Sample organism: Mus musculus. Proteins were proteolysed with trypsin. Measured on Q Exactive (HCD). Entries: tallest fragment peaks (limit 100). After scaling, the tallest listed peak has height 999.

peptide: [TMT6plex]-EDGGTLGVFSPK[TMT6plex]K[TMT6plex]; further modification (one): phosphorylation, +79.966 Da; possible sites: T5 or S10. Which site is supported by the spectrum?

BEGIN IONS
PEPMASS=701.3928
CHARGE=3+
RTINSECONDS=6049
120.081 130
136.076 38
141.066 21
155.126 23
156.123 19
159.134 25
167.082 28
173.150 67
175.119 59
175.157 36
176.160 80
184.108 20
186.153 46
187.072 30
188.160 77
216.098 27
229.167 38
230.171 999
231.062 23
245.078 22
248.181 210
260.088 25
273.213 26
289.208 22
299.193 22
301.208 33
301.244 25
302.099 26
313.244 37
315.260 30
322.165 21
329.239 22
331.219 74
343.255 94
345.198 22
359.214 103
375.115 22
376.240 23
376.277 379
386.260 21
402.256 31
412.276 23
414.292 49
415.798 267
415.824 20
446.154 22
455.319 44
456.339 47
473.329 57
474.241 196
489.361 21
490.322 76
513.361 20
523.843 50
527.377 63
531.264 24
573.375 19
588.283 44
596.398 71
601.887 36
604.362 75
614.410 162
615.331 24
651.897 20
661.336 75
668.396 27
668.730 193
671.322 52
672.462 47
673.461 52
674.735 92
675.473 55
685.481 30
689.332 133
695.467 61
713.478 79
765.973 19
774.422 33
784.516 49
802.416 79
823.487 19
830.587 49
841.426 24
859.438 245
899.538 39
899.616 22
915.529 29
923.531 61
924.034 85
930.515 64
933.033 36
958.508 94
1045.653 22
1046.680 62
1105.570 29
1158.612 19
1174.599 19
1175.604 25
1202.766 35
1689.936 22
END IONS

Assigned site S10: [TMT6plex]-EDGGTLGVFS[Phospho]PK[TMT6plex]K[TMT6plex]. On the basis of b5 at 689.332, b7 at 859.438 and b8 at 958.508, the site that fits is S10, not T5.

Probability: 98%
Peak identities: 376.277: y1; 830.587: y3; 415.798: y3²⁺; 359.214: b1; 474.241: b2; 531.264: b3; 588.283: b4; 689.332: b5; 802.416: b6; 859.438: b7; 958.508: b8; 1105.570: b9; 899.616: y4-H3PO4; 1046.680: y5-H3PO4; 523.843: y5-H3PO4²⁺; 573.375: y6-H3PO4²⁺; 1202.766: y7-H3PO4; 601.887: y7-H3PO4²⁺; 765.973: y11-H3PO4²⁺; 823.487: y12-H3PO4²⁺; 671.322: b5-H2O; 841.426: b7-H2O; 1174.599: b10-H3PO4; 331.219: a1; 661.336: a5; 774.422: a6; 930.515: a8; 668.730: p-H3PO4³⁺; 216.098: int(GGT); 120.081: imm F; 230.171: tag ion; 1175.604: b10-H3PO4+i